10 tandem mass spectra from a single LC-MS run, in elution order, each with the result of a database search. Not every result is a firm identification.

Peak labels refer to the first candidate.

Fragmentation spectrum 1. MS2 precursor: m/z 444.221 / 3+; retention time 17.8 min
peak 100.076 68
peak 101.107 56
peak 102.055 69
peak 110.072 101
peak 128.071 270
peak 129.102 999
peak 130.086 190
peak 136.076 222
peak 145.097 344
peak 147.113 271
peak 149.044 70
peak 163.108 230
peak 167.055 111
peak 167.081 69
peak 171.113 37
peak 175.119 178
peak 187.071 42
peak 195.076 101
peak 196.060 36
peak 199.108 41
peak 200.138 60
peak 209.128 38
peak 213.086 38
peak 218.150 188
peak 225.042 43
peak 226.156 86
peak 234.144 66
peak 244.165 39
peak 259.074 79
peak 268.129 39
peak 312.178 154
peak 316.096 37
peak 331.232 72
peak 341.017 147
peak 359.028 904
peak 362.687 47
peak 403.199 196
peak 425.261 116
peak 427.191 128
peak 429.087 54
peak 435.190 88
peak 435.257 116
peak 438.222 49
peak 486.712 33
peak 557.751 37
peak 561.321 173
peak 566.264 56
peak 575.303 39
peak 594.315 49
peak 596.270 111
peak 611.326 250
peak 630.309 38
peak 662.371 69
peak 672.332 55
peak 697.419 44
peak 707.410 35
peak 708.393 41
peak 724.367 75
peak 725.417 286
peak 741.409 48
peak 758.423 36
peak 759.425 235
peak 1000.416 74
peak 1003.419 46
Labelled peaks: [(129.102, "y1-H2O"), (147.113, "y1"), (130.086, "y1-NH3"), (218.150, "y2"), (427.191, "b8-H2O++"), (1000.416, "b9"), (331.232, "y3"), (102.055, "immonium E"), (200.138, "b2"), (566.264, "y10++"), (101.107, "immonium K"), (672.332, "y6"), (438.222, "p-H2O+++"), (1003.419, "y9"), (575.303, "y5"), (630.309, "y11++"), (557.751, "y10-NH3++")]
Call: AKKDDTD(-18.01)DEIAK (outside chance); alternatively AKKDD(-18.01)TDDEIAK (outside chance); alternatively AKKD(-18.01)DTDDEIAK (outside chance); alternatively AKKDDT(-18.01)DDEIAK (outside chance)
Protein: Calnexin (Canx, P35564)
Position in protein: 89-100

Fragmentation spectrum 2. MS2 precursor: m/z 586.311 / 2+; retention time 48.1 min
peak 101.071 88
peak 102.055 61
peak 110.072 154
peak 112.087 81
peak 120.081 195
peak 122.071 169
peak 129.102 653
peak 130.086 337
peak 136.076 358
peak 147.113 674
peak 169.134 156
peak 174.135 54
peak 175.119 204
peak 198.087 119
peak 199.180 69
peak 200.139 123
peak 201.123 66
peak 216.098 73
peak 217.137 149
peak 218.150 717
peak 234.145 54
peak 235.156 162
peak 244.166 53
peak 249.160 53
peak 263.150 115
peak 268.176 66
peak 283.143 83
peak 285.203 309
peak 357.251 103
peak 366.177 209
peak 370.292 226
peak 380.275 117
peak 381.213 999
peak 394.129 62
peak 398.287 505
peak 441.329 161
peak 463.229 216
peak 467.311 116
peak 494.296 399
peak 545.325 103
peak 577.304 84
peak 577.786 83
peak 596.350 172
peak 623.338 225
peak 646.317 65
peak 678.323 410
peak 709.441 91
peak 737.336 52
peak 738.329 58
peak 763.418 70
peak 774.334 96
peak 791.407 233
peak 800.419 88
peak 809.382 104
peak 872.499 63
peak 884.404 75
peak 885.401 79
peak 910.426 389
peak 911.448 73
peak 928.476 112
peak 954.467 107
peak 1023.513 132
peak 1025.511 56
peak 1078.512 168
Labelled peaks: [(381.213, "y3"), (218.150, "y2"), (147.113, "y1"), (129.102, "y1-H2O"), (398.287, "b3"), (678.323, "b5"), (494.296, "y4"), (136.076, "immonium Y"), (130.086, "y1-NH3"), (285.203, "b2"), (791.407, "b6"), (370.292, "a3"), (623.338, "y5"), (200.139, "y2-H2O"), (380.275, "b3-H2O"), (954.467, "b7"), (774.334, "y6"), (577.304, "p-H2O++"), (112.087, "immonium R-NH3"), (268.176, "b2-NH3"), (201.123, "y2-NH3"), (394.129, "int IC(+47.98)E"), (102.055, "immonium E"), (1025.511, "b8")]
Call: RKIC(+47.98)ELYAK (uncertain); alternatively RKLC(+47.98)ELYAK (uncertain)

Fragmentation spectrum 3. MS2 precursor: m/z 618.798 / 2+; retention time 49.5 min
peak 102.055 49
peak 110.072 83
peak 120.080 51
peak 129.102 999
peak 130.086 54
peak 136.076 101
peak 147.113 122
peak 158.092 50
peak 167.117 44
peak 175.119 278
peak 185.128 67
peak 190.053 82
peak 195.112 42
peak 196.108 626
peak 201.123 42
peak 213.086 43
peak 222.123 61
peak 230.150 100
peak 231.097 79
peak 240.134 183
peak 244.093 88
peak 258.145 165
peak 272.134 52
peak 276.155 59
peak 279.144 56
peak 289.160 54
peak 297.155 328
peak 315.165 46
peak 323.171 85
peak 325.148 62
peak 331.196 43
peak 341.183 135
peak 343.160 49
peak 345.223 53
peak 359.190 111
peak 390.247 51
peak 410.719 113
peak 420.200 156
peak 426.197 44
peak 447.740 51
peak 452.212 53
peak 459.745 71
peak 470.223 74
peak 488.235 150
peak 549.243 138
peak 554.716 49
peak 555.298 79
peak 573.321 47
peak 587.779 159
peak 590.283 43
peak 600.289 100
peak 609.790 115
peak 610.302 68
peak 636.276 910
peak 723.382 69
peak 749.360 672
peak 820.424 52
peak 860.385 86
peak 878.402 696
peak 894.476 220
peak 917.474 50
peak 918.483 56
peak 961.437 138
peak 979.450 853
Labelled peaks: [(636.276, "y5"), (979.450, "y8"), (878.402, "y7"), (749.360, "y6"), (175.119, "y1"), (240.134, "b2-H2O"), (258.145, "b2"), (420.200, "y3"), (488.235, "b4"), (961.437, "y8-H2O"), (549.243, "y4"), (341.183, "b3-H2O"), (609.790, "p-H2O++"), (359.190, "b3"), (230.150, "a2"), (860.385, "y7-H2O"), (231.097, "int TE"), (470.223, "b4-H2O"), (289.160, "y2"), (272.134, "y2-NH3"), (158.092, "y1-NH3"), (102.055, "a1"), (331.196, "a3"), (213.086, "int TE-H2O"), (201.123, "int IS")]
Call: (+27.99)-TKTEISEMNR (favoured); alternatively TK(+27.99)TEISEMNR (outside chance)
Protein: Keratin, type II cytoskeletal 8 (Krt8, P11679)
Position in protein: 309-318

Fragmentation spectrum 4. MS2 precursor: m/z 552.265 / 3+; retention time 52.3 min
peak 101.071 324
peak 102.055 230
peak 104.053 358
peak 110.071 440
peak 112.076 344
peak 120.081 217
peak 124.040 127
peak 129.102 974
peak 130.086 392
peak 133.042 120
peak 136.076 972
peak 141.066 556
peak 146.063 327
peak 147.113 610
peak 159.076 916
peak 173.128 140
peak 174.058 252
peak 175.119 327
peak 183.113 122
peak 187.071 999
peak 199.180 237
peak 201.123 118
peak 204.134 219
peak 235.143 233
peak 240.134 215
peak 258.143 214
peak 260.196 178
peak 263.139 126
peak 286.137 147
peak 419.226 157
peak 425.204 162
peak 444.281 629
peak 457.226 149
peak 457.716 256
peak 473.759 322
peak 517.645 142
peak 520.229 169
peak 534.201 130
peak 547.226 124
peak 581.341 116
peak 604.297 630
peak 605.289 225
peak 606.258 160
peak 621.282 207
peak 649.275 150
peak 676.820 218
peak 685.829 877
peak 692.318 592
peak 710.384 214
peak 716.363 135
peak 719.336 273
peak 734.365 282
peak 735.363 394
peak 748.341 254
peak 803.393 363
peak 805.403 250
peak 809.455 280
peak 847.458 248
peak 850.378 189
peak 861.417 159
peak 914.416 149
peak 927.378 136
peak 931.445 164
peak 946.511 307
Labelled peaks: [(129.102, "y1-H2O"), (147.113, "y1"), (692.318, "y8"), (130.086, "y1-NH3"), (104.053, "immonium M"), (719.336, "b6"), (805.403, "y9"), (102.055, "immonium E"), (605.289, "y7"), (204.134, "y2"), (258.143, "y3-NH3"), (850.378, "b7"), (606.258, "b5"), (419.226, "y5"), (133.042, "immonium C(cam)")]
Call: SKD(+14.02)TC(+57.02)IMISGESGAGK (uncertain); alternatively SK(+14.02)DTC(+57.02)IMISGESGAGK (outside chance)
Protein: Unconventional myosin-Id (Myo1d, Q5SYD0)
Position in protein: 93-108

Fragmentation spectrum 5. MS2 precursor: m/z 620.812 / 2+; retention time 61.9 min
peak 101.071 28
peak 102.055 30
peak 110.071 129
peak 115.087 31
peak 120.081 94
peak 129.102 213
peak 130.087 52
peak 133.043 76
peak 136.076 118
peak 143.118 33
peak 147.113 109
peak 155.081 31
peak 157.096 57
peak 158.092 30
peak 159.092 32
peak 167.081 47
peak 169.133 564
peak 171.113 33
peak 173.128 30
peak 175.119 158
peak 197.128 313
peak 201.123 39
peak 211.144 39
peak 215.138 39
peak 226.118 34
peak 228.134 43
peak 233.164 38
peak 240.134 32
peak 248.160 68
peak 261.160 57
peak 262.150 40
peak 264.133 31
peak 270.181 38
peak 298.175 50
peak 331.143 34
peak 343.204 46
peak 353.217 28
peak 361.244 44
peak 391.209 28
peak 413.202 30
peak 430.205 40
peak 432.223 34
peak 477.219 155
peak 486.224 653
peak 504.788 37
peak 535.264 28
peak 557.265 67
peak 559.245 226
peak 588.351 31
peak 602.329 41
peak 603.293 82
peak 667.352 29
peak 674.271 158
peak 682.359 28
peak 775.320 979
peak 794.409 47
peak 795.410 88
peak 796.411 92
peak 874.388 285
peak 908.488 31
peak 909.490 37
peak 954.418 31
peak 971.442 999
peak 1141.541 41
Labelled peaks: [(971.442, "y9"), (775.320, "y7"), (486.224, "y9++"), (169.133, "int PV-CO"), (197.128, "int PV"), (874.388, "y8"), (559.245, "y5"), (129.102, "a2"), (175.119, "y1"), (674.271, "y6"), (477.219, "y9-H2O++"), (157.096, "b2"), (298.175, "int PVT"), (1141.541, "y11"), (430.205, "y4"), (201.123, "int VT"), (211.144, "int IP"), (270.181, "b3"), (143.118, "int GI-CO"), (171.113, "int GI"), (954.418, "y9-NH3"), (173.128, "int VT-CO"), (158.092, "y1-NH3"), (102.055, "immonium E"), (413.202, "int PVTD")]
Call: VGIPVTDEN(-17.03)GTR (favoured)

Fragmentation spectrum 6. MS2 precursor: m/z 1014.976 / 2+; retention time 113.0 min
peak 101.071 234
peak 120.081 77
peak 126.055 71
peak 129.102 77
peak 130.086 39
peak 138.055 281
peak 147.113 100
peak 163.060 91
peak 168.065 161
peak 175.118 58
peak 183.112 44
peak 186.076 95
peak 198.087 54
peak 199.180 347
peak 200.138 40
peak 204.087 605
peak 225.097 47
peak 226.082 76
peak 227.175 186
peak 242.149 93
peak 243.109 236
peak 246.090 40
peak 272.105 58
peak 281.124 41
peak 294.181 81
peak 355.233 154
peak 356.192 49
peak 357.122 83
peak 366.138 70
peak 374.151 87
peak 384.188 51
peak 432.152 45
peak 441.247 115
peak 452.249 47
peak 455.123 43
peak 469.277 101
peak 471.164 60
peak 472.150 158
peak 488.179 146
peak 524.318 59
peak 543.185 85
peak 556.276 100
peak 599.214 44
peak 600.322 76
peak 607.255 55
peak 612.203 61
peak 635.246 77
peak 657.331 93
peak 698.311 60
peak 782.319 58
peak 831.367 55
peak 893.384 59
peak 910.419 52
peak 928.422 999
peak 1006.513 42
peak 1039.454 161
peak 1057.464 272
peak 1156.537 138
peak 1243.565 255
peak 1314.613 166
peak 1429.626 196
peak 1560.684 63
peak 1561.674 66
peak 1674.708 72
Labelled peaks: [(928.422, "y7"), (199.180, "a2"), (1057.464, "y8"), (1243.565, "y10"), (243.109, "int QN"), (101.071, "immonium Q"), (1429.626, "y12"), (227.175, "b2"), (1314.613, "y11"), (1039.454, "y8-H2O"), (355.233, "b3"), (488.179, "int PC(+71.04)TD"), (1156.537, "y9"), (441.247, "y3"), (469.277, "b4"), (556.276, "y4"), (147.113, "y1"), (242.149, "int IQ"), (657.331, "y5"), (374.151, "int QNM"), (294.181, "y2"), (635.246, "int PC(+71.04)TDF"), (120.081, "immonium F"), (129.102, "y1-H2O"), (600.322, "b5"), (1674.708, "y14"), (1560.684, "y13"), (698.311, "b6-NH3"), (893.384, "y15-NH3++"), (782.319, "int PC(+71.04)TDFF"), (272.105, "int PC(+71.04)"), (831.367, "y6"), (910.419, "y7-H2O"), (356.192, "int IQN"), (452.249, "b4-NH3"), (432.152, "int NMDA"), (246.090, "int NM"), (130.086, "y1-NH3")]
Call: LIQNMDASVEPC(+71.04)TDFFK (probable)
Theoretical neutral mass: 2027.9332 Da
Protein: Neprilysin (Mme, Q61391)
Position in protein: 69-85

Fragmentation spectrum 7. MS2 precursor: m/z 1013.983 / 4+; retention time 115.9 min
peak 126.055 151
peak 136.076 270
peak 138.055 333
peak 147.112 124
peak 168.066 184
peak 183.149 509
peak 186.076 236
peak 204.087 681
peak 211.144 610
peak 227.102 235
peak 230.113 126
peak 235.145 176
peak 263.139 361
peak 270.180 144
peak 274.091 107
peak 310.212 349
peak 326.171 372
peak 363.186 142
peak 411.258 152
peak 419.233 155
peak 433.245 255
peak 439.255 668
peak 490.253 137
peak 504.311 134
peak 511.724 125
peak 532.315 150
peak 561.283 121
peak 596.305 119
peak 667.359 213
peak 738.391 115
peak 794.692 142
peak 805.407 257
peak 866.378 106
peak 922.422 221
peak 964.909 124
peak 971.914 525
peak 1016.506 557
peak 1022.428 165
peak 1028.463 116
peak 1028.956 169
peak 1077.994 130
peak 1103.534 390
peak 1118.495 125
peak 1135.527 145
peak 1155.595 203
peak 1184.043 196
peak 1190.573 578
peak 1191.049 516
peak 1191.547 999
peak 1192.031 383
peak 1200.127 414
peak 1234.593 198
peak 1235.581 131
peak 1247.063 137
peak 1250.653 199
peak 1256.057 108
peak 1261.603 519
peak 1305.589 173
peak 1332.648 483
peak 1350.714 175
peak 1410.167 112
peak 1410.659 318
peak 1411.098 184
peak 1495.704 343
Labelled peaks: none
Call: no confident match

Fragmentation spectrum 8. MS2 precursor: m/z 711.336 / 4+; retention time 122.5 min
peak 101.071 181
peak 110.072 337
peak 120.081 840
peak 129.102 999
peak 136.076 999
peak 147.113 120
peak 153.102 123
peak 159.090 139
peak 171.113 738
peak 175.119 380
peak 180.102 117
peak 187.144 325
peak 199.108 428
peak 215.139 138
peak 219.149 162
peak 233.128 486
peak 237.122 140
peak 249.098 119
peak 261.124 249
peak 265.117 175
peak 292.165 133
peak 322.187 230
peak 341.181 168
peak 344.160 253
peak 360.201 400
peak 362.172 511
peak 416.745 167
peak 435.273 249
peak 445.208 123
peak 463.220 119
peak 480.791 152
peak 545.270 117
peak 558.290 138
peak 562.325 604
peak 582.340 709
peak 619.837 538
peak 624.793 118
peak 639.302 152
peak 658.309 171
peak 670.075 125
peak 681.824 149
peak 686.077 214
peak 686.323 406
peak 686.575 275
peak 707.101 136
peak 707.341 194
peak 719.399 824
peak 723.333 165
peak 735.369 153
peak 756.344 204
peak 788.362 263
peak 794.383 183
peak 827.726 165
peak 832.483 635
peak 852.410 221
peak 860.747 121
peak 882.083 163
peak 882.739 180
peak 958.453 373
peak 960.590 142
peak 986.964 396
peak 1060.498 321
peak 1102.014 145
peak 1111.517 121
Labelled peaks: [(136.076, "immonium Y"), (120.081, "immonium F"), (719.399, "y5"), (171.113, "a2"), (582.340, "y4"), (832.483, "y6"), (562.325, "y8++"), (619.837, "y9++"), (362.172, "b3"), (233.128, "int PY-CO"), (199.108, "b2"), (686.323, "y22++++ isotope"), (360.201, "y5++"), (986.964, "y16++"), (175.119, "y1"), (958.453, "y15++"), (110.072, "immonium H"), (187.144, "int TI-CO"), (1060.498, "y17++"), (686.575, "y22++++ 2nd isotope"), (788.362, "y12++"), (344.160, "b3-H2O"), (435.273, "y3"), (261.124, "int PY"), (322.187, "y2"), (852.410, "y13++"), (686.077, "y22++++"), (756.344, "y18+++"), (707.341, "y17+++"), (265.117, "int YT"), (658.309, "y16+++"), (341.181, "int PDK"), (416.745, "y6++"), (723.333, "b6"), (827.726, "y20+++"), (882.083, "y21+++"), (480.791, "y7++"), (639.302, "y15+++"), (960.590, "y7"), (237.122, "int YT-CO"), (558.290, "b5-H2O"), (215.139, "int TI"), (292.165, "int YK"), (445.208, "b4-H2O"), (463.220, "b4")]
Call: TPYTIM(+15.99)FGPDKC(+47.98)GEDYKLHFIFR (probable)
Theoretical neutral mass: 2841.3142 Da
Protein: Calnexin (Canx, P35564)
Position in protein: 184-206

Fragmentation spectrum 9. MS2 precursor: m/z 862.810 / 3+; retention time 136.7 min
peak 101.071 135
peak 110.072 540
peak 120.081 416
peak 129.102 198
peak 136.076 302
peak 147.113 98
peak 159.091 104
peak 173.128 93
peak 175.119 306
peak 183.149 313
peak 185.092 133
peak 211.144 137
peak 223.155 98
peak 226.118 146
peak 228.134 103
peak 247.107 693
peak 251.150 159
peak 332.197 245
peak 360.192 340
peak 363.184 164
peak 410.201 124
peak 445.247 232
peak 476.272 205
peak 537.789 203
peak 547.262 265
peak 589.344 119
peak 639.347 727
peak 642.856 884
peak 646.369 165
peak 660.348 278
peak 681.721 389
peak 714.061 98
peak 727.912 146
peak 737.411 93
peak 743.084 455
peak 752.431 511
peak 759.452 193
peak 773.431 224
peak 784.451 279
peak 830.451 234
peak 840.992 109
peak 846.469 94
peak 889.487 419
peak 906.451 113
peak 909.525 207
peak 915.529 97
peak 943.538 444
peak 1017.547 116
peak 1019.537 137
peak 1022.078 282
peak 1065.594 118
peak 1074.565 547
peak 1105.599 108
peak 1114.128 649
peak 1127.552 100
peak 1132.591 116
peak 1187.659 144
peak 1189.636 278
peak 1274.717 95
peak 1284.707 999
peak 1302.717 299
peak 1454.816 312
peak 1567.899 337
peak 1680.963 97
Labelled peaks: [(1284.707, "y11"), (642.856, "y11++"), (639.347, "y5"), (247.107, "b2"), (1114.128, "y20++"), (1074.565, "y9"), (110.072, "immonium H"), (752.431, "y6"), (743.084, "y20+++"), (889.487, "y7"), (120.081, "immonium F"), (360.192, "b3"), (1567.899, "y14"), (183.149, "int LP-CO"), (1454.816, "y13"), (175.119, "y1"), (136.076, "immonium Y"), (1302.717, "b12"), (1022.078, "y18++"), (784.451, "y14++"), (660.348, "int PSPQHI"), (1189.636, "b11"), (547.262, "int PSPQH"), (332.197, "a3"), (445.247, "y7++"), (909.525, "y16++"), (537.789, "y9++"), (646.369, "int PQHILG"), (251.150, "int HI"), (226.118, "int PQ"), (727.912, "y13++"), (1187.659, "y10"), (211.144, "int LP"), (1019.537, "b9"), (101.071, "immonium Q"), (185.092, "int PS"), (410.201, "int PSPQ"), (589.344, "int PQHIL"), (1065.594, "y19++"), (1017.547, "y8"), (906.451, "b8"), (840.992, "y15++"), (1105.599, "y20-NH3++"), (223.155, "int HI-CO")]
Call: (+27.99)-FALPSPQHILGLPIGQHIYLSTR (favoured)

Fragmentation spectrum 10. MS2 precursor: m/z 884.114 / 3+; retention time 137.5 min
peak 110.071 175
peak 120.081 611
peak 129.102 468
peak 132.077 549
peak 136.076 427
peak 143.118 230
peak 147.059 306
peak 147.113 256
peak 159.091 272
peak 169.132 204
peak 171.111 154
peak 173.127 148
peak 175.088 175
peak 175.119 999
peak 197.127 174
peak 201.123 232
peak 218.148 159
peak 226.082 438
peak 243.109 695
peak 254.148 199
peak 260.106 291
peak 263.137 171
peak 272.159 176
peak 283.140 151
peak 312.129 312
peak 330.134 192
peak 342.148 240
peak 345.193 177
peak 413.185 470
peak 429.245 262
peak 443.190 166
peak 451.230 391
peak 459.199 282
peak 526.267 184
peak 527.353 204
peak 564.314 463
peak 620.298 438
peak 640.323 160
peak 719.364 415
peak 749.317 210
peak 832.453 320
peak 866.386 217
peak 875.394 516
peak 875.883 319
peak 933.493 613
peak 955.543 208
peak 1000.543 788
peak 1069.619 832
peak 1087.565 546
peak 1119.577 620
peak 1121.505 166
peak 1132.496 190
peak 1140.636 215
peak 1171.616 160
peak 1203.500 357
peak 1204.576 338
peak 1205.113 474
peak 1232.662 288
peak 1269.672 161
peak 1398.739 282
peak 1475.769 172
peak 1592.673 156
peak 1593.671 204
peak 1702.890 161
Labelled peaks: none
Call: unassigned

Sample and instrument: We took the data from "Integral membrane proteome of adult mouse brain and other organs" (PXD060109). organism=Mus musculus. The sample: genotype: wild type; material: intestine; extract: integral membrane fraction (carbonate-extracted); time: adult. Digestion of the proteins employed trypsin.